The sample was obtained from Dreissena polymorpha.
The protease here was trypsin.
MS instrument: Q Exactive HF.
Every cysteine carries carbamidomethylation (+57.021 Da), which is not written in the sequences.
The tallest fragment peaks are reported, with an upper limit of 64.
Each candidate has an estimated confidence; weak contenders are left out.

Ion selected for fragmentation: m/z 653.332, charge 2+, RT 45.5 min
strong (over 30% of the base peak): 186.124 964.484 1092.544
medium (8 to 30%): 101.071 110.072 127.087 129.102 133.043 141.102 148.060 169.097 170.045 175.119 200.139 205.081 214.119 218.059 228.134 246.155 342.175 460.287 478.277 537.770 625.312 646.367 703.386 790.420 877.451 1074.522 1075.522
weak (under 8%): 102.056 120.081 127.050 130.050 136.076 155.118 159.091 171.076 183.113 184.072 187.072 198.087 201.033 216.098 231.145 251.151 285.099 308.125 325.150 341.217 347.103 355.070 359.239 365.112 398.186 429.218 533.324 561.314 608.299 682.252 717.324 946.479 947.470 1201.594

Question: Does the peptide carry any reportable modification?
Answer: No, none.

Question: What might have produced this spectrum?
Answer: NVQSSSGWTIAR, 0.99

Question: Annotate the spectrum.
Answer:
101.071  Q immonium
159.091  W immonium
175.119  y1
186.124  a2
198.087  internal QS-18
200.139  internal VQ-28
214.119  b2
216.098  internal QS
228.134  internal VQ
246.155  y2
325.150  b3-17
342.175  b3
359.239  y3
460.287  y4
537.770  y10-18^2
646.367  y5
703.386  y6
790.420  y7
877.451  y8
946.479  y9-18
964.484  y9
1074.522  y10-18
1075.522  y10-17
1092.544  y10

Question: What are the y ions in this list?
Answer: y1, y2, y3, y4, y5, y6, y7, y8, y9 and y10.

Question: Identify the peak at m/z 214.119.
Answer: m/z 214.119, ion b2, the first 2 residues (NV), charge 1+.